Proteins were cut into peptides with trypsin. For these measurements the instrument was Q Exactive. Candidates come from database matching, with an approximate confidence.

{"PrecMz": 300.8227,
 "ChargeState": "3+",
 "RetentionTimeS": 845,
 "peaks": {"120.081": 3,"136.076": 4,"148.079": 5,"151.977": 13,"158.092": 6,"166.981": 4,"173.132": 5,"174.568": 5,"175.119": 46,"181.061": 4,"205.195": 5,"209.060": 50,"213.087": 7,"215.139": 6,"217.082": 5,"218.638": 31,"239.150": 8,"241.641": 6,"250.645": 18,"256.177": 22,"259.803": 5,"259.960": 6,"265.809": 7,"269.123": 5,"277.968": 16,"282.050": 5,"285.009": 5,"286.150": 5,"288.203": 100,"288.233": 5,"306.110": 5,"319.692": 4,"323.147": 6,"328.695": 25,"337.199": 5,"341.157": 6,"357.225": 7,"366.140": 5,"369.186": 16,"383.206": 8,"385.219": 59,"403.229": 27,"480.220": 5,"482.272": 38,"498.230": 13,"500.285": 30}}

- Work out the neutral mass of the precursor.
  899.446 Da, from (m/z − 1.00728) × 3.

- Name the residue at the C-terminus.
  Arginine, symbol R.

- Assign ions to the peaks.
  [(288.20, "y2"), (385.22, "y3-H2O"), (175.12, "y1"), (482.27, "y4-H2O"), (500.29, "y4"), (403.23, "y3"), (328.70, "y5++"), (250.65, "y4++"), (369.19, "int. RPD"), (498.23, "b4"), (383.21, "int. ERP"), (213.09, "int. PD"), (241.64, "y4-H2O++"), (158.09, "y1-NH3"), (480.22, "b4-H2O"), (286.15, "int. ER"), (217.08, "a2"), (319.69, "y5-H2O++")]

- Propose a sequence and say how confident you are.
  1. DERPDLR [0.99]

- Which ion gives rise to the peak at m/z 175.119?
  m/z 175.119: y1, the last residue (R), charge 1+.